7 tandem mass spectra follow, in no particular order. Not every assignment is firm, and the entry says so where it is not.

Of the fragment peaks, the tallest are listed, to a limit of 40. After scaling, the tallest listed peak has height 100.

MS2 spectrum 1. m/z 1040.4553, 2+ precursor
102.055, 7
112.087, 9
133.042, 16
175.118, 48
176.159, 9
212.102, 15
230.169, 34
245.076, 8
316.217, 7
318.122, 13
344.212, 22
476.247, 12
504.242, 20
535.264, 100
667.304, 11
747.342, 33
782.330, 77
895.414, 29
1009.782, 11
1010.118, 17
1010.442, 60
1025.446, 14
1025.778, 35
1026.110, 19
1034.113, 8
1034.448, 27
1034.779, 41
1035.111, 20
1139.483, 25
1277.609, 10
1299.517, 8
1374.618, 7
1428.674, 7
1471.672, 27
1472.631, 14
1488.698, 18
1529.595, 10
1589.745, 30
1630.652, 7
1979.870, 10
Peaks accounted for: none
Interpretation: no reliable match
Precursor neutral mass: 2078.896 Da

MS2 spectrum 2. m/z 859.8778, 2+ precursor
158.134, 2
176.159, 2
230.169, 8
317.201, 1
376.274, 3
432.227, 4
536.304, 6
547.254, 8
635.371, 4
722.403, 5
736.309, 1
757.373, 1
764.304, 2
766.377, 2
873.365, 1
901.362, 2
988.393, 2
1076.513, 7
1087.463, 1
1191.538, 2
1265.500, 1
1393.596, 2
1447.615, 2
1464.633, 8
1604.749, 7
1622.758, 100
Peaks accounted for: none
Interpretation: none found
Precursor neutral mass: 1717.741 Da

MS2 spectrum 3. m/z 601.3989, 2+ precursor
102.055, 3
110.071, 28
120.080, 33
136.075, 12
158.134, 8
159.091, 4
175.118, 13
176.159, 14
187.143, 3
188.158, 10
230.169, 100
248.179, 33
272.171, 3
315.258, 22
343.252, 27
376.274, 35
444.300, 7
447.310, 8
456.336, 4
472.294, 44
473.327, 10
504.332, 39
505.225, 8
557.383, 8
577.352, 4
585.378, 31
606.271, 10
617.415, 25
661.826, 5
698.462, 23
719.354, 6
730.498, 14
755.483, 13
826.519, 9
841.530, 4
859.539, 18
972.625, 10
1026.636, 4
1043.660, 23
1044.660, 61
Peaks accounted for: 376.27 y1 +K(tmt); 447.31 y2 +A; 504.33 y3 +G; 617.42 y4 +L; 730.50 y5 +L; 859.54 y6 +E; 343.25 b1 +(tmt)-L; 472.29 b2 +E; 585.38 b3 +L; 698.46 b4 +L; 755.48 b5 +G; 826.52 b6 +A; 841.53 y6-H2O; 315.26 a1; 444.30 a2; 557.38 a3; 102.06 imm(E); 230.17 whole tag
Interpretation: (tmt)-LELLGAK(tmt) (high)
Explained intensity: 58%
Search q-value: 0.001
From protein: Large ribosomal subunit protein uL10m (NEMVEDRAFT_v1g205666, A7S299)
Precursor neutral mass: 1200.783 Da

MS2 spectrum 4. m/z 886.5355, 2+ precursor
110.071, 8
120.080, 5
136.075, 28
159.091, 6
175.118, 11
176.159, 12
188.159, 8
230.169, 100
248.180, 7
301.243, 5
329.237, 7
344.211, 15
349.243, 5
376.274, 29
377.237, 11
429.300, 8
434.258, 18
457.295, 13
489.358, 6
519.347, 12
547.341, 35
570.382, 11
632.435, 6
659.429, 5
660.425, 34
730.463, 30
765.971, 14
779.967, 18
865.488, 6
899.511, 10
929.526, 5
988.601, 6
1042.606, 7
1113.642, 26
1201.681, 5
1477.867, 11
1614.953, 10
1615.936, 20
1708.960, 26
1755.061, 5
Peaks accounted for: 376.27 y1 +K(tmt); 489.36 y2 +L; 730.46 y5 +PGS; 344.21 b1 +(tmt)-N; 457.30 b2 +L; 570.38 b3 +L; 929.53 b7; 1042.61 b8 +L; 429.30 a2; 230.17 whole tag
Interpretation: (tmt)-NLLSQSGLPGSLK(tmt) (high)
Explained intensity: 37%
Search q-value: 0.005
From protein: CCR4-NOT transcription complex subunit 10 (NEMVEDRAFT_v1g140836, A7T0U2)
Precursor neutral mass: 1771.056 Da

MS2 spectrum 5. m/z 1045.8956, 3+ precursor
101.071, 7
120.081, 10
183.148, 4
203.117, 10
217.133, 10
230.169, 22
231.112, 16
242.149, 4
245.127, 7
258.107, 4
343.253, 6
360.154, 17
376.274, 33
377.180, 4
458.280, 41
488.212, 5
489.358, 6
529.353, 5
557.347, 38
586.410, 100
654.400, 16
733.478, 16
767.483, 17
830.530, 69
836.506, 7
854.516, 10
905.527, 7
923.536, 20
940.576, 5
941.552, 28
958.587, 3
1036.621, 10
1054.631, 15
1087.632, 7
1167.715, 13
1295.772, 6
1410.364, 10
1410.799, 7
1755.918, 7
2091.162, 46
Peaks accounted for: none
Interpretation: not identified
Precursor neutral mass: 3134.665 Da

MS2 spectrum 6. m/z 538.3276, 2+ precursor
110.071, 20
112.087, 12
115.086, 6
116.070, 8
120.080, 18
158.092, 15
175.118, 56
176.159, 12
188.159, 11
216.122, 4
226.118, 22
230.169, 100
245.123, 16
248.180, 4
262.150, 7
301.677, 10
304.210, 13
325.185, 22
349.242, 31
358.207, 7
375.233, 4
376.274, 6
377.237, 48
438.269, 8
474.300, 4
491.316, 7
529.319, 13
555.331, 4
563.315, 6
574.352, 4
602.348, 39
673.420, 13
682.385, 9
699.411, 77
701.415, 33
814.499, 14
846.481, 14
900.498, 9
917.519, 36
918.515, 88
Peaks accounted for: 175.12 y1 +R; 262.15 y2 +S; 375.23 y3 +L; 699.41 y6 +PQV; 377.24 b1 +(tmt)-F; 602.35 b3 +PQ; 701.42 b4 +V; 814.50 b5 +L; 158.09 y1-NH3; 245.12 y2-NH3; 358.21 y3-NH3; 682.39 y6-NH3; 349.24 a1; 574.35 a3; 673.42 a4; 529.32 parent-H2O^2; 226.12 int. PQ; 325.19 int. PQV; 438.27 int. PQVL; 112.09 imm(R-NH3); 120.08 imm(F); 230.17 whole tag
Interpretation: (tmt)-FPQVLSR (very high)
Explained intensity: 68%
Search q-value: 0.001
From protein: Arginine--tRNA ligase, cytoplasmic (NEMVEDRAFT_v1g229489, A7S644)
Precursor neutral mass: 1074.641 Da

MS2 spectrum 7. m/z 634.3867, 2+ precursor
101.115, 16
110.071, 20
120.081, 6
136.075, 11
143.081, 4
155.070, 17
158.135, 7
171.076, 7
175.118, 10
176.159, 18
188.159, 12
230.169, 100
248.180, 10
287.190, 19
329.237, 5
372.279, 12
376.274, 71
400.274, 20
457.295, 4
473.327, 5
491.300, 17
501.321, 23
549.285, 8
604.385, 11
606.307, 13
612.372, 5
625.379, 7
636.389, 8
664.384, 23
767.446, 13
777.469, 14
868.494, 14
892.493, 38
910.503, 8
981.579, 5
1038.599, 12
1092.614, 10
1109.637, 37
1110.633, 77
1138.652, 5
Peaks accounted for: 376.27 y1 +K(tmt); 491.30 y2 +D; 604.39 y3 +L; 767.45 y4 +Y; 501.32 b3 +(tmt)-LAS; 664.38 b4 +Y; 777.47 b5 +L; 892.49 b6 +D; 473.33 a3; 636.39 a4; 625.38 parent-H2O^2; 136.08 imm(Y); 230.17 whole tag
Interpretation: (tmt)-LASYLDK(tmt) (very low)
Precursor neutral mass: 1266.759 Da

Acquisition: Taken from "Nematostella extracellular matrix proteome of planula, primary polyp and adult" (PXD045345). The sample under study is from Nematostella vectensis. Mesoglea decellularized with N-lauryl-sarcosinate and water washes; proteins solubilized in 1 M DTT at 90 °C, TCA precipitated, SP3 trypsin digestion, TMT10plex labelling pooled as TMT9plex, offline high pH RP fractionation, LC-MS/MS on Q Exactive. The digesting enzyme was trypsin. The spectra were recorded on Q Exactive.